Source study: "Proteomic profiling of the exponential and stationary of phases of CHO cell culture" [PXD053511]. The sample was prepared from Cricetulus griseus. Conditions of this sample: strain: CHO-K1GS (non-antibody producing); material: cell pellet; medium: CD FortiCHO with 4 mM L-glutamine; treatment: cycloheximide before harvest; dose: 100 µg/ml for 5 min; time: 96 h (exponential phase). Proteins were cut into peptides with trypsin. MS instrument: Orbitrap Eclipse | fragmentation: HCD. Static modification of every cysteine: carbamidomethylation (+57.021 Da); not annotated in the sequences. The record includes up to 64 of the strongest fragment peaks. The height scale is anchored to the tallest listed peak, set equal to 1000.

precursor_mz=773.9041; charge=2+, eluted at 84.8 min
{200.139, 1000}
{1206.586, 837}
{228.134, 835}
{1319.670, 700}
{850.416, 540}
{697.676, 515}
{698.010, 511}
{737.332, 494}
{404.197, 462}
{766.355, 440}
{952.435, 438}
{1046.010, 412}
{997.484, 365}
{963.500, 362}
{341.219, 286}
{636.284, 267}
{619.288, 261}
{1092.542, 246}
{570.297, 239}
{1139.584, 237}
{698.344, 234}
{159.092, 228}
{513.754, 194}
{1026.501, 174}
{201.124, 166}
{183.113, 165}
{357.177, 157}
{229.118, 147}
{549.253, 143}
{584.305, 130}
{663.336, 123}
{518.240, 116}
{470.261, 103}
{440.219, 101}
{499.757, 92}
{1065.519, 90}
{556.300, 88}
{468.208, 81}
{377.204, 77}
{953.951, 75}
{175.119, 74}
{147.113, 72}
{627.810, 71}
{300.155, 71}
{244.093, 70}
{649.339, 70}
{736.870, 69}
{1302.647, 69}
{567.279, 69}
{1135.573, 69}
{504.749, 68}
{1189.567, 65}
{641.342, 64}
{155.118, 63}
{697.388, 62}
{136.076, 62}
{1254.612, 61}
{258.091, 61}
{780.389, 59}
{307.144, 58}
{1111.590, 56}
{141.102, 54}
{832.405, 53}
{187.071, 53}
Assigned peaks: y1 (147.113), a2 (200.139), b2 (228.134), NE internal (244.093), b3 (341.219), INE internal (357.177), y3 (377.204), IINE internal (470.261), y5 (549.253), b5-NH3 (567.279), b5 (584.305), y6 (636.284), b6 (697.388), y7 (737.332), y8-H2O (832.405), y8 (850.416), y9 (963.500), y10 (1092.542), y11-NH3 (1189.567), y11 (1206.586), b12-NH3 (1254.612), y12-NH3 (1302.647), y12 (1319.670)
Candidate: NIINELLTSGDTEK [firm, 99%]
Mods: none | Precursor mass error: +3.2 ppm | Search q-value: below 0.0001 | Source protein: FAST kinase domain-containing protein 2 (Fastkd2, G3HDK4) | Position in protein: 506-519 | Taxon: Cricetulus griseus | Measured neutral mass: 1545.794 Da | Order not fixed by the main ion series: N1-I2, G10-D11, T12-E13